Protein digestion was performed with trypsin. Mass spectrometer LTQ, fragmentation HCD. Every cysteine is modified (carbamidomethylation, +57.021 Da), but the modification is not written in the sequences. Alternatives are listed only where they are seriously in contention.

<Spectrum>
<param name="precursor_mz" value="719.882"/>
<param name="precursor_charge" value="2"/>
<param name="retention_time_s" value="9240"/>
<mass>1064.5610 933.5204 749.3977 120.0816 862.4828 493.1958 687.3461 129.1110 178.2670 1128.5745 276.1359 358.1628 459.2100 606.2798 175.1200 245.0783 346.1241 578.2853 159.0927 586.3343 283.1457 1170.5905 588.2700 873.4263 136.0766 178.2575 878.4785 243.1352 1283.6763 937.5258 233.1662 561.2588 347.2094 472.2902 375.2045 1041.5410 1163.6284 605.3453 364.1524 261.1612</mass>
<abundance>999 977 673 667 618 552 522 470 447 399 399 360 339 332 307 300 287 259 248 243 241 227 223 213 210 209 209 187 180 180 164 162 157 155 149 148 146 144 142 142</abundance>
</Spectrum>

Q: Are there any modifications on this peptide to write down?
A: The answer is no.

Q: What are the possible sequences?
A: AGFVMALYNPISR - 99%

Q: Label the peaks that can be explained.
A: F immonium (120.08) | Y immonium (136.08) | y(1) (175.12) | b(3) (276.14) | a(4) (347.21) | b(4) (375.20) | y(4) (472.29) | y(5) (586.33) | y(6) (749.40) | y(7) (862.48) | y(8) (933.52) | y(9) (1064.56) | y(10) (1163.63)

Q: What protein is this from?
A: Precorrin-3B C17-methyltransferase protein (cobJ, Q2JZY5), residues 157 to 169.

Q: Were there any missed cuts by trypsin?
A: It has none.

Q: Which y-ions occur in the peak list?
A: y1, y4, y5, y6, y7, y8, y9 and y10.